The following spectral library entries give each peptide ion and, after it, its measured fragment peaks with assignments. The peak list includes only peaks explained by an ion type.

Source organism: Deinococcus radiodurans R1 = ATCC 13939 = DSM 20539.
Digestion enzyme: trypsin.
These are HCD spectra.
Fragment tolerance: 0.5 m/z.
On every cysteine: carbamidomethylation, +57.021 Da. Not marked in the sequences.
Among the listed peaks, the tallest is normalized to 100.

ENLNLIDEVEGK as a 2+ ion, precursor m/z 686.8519
```text
129.14  32 "y1-H2O",
204.21  39 "y2",
226.14  57 "b2-H2O",
244.11  54 "b2",
315.27  26 "y3-H2O",
333.20  25 "y3",
357.17  16 "b3",
432.28  37 "y4",
453.23  23 "b4-H2O",
566.39  47 "b5-H2O",
676.40  68 "y6",
677.36  33 "y6 iso1",
697.32  18 "b6",
789.54  100 "y7",
790.43  26 "y7 iso1",
902.61  54 "y8",
1016.75  53 "y9",
1017.79  21 "y9 iso1",
1129.84  37 "y10"
```
Conf.: high